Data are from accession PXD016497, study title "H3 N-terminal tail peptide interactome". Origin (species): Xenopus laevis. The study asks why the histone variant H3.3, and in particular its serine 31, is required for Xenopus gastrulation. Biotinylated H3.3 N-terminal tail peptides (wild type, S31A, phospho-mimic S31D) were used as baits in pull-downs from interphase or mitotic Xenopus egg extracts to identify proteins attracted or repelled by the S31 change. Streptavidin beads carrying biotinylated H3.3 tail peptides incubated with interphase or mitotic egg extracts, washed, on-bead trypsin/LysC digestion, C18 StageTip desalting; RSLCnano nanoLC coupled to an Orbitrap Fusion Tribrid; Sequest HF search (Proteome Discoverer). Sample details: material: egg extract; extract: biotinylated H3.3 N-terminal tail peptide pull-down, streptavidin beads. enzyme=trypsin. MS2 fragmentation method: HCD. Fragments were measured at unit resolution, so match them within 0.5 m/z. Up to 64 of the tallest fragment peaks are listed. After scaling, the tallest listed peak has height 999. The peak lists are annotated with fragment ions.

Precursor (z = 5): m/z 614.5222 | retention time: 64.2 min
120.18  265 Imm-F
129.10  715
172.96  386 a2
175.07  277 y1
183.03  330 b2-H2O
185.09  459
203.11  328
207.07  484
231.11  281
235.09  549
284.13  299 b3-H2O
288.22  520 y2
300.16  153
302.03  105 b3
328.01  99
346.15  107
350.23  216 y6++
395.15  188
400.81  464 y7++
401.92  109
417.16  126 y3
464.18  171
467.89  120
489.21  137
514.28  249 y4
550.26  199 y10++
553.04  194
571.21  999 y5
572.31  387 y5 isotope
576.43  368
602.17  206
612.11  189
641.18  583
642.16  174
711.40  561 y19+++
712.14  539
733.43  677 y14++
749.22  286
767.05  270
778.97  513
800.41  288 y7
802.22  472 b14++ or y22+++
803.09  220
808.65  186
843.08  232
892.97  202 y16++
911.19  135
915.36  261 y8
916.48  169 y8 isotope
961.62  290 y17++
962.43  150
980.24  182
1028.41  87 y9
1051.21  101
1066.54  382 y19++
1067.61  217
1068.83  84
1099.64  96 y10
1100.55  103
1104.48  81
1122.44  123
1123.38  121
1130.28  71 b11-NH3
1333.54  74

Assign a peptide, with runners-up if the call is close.
EATESFASNPIHYRPVAVALDTKGPEIR, 0.99

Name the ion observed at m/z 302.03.
The signal at m/z 302.03 corresponds to b3, namely the first 3 residues (EAT), charge 1+.

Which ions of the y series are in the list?
y1, y2, y3, y4, y5, y6, y7, y8, y9, y10, y14, y16, y17 and y19.

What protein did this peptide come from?
Pyruvate kinase (pkm.L, A0A8J1MGQ5), residues 152 to 179 (shared; other genes: 1).